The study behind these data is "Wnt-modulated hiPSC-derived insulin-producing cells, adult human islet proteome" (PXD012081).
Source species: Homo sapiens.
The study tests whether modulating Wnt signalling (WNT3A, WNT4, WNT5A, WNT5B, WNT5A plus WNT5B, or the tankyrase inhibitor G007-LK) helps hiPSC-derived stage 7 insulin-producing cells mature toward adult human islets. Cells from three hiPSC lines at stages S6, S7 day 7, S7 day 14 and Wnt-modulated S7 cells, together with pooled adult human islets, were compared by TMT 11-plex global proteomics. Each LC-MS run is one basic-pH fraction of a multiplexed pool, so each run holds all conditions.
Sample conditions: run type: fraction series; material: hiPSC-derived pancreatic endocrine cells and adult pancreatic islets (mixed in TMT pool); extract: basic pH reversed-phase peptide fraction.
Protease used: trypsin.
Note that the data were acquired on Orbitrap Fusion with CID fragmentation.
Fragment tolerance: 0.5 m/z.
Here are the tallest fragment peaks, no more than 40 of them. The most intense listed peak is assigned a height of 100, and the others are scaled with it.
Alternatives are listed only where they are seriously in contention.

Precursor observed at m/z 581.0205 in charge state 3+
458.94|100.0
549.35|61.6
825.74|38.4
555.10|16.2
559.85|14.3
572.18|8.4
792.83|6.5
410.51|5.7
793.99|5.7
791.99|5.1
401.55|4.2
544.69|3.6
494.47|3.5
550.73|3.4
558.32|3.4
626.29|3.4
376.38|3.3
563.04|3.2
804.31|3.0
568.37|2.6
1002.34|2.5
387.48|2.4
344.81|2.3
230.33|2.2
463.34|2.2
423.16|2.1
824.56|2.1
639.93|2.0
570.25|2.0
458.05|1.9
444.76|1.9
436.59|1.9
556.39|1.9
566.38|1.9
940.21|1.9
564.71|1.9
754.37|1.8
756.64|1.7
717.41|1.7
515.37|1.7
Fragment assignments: 376.38: y1 +K[TMT6plex], 463.34: y2 +S, 626.29: y3 +Y, 825.74: y6 +AGA, 344.81: b2^2+ +[TMT6plex]-K[TMT6plex]T, 401.55: b3^2+ +L, 458.94: b4^2+ +N[Deamidated], 494.47: b5^2+ +A, 558.32: b7^2+ +GA, 639.93: b8^2+ +Y, 549.35: b7-18^2+
Best hit: [TMT6plex]-K[TMT6plex]TLN[Deamidated]AGAYSK[TMT6plex]
Match confidence: 0.98
Molecular formula: C70[13C]12H136N15[15N]3O22; Explained intensity: 67%; Backbone bonds with an ion: 7 of 9; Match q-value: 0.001; Source protein: Palmitoyl-protein thioesterase 1 (PPT1, P50897); Species: Homo sapiens; Observed mass: 1740.040 Da